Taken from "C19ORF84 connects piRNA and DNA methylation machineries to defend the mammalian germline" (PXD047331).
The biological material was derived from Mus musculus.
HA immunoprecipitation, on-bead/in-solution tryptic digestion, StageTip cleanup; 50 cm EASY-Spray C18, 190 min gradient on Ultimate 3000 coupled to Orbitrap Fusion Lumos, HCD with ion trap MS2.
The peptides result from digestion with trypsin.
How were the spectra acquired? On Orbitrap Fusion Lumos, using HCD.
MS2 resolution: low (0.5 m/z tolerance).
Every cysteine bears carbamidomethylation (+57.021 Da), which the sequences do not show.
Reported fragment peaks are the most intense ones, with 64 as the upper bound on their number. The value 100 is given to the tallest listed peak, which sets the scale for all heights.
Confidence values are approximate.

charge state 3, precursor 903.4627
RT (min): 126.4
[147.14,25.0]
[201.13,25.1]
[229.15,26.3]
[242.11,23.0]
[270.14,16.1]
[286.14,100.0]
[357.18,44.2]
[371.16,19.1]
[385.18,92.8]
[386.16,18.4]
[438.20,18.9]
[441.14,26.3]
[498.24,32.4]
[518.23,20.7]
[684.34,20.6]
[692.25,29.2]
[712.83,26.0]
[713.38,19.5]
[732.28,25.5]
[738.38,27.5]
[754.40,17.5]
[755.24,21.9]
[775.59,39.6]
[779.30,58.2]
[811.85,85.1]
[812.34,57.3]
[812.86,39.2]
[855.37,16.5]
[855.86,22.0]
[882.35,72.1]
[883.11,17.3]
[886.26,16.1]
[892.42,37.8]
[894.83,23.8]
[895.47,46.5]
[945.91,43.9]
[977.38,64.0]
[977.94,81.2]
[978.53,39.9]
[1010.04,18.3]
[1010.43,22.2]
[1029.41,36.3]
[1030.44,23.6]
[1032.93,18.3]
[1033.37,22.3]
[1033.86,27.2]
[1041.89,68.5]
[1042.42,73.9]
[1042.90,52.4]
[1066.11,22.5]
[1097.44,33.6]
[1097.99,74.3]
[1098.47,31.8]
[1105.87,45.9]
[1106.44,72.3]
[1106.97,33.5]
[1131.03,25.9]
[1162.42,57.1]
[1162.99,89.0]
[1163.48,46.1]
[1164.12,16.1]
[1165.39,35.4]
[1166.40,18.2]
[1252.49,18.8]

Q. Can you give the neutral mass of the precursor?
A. Evaluating 3 × (m/z − 1.00728) gives 2707.366 Da.

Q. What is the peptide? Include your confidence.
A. DLGVLQEM(ox)PSPTGPQLHLSPTFATR (confidence 99%)

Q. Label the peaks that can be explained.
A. 201.13: a2; 229.15: b2; 286.14: b3; 385.18: b4; 386.16: b4 isotope; 498.24: b5; 684.34: y12++; 692.25: y6; 712.83: y13++; 754.40: y14-H2O++; 755.24: b7; 775.59: y21+++; 779.30: y7; 811.85: y15++; 855.86: y16++; 892.42: y8; 977.94: y18++; 1029.41: y9; 1030.44: y9 isotope; 1032.93: y19-H2O++; 1042.42: y19++; 1106.44: y20++; 1162.99: y21++

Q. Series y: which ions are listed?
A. y6, y7, y8, y9, y12, y13, y15, y16, y18, y19, y20 and y21.

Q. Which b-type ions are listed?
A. b2, b3, b4, b5 and b7.